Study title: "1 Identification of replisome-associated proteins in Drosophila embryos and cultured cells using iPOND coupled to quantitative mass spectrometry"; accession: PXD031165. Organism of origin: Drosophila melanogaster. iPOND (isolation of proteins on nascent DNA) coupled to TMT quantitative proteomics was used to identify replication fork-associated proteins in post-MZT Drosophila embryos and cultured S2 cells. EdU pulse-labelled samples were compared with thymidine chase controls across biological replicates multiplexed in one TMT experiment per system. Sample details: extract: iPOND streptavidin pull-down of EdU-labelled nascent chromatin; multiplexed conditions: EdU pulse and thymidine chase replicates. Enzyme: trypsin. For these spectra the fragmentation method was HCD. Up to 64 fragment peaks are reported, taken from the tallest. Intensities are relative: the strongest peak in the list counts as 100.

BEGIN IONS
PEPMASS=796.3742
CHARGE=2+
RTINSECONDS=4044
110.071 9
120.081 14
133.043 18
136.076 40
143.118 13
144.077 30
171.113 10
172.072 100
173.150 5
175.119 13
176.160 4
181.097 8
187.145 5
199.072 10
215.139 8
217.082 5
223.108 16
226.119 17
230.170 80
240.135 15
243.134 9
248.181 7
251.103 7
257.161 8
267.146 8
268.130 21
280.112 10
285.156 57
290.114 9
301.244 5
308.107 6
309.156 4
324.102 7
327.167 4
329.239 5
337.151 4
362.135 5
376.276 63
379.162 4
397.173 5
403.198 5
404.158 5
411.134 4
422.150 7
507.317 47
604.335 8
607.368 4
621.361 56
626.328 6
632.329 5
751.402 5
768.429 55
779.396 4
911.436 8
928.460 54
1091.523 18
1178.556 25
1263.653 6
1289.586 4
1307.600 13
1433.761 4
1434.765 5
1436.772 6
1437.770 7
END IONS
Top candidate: NGLESYC[+57.0215]FNMK[+229.1629]
Confidence: high, 99%
Not ruled out: none in contention
Error: -2.2 ppm
Cleavages seen: 9 of 10
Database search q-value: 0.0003
Protein match: Heat shock 70 kDa protein cognate 4 (Hsc70-4, P11147)
Taxon: Drosophila melanogaster
Residues the ladder does not order: N1-G2
Identified fragments:
  120.08 immonium F
  133.04 immonium C(cam)
  136.08 immonium Y
  143.12 internal-GL-CO
  144.08 a(2)
  171.11 internal-GL
  172.07 b(2)
  199.07 internal-ES-H2O
  215.14 internal-LE-CO
  217.08 internal-ES
  223.11 internal-SY-CO
  230.17 intact tag
  243.13 internal-LE
  251.10 internal-SY
  257.16 a(3)
  267.15 b(3)-H2O
  268.13 b(3)-NH3
  280.11 internal-C[+57.0215]F-CO
  285.16 b(3)
  308.11 internal-C[+57.0215]F
  324.10 internal-YC[+57.0215]
  376.28 y(1)
  397.17 b(4)-NH3
  411.13 internal-SYC[+57.0215]
  422.15 internal-C[+57.0215]FN
  507.32 y(2)
  604.34 y(3)-NH3
  621.36 y(3)
  751.40 y(4)-NH3
  768.43 y(4)
  911.44 y(5)-NH3
  928.46 y(5)
  1091.52 y(6)
  1178.56 y(7)
  1289.59 y(8)-H2O
  1307.60 y(8)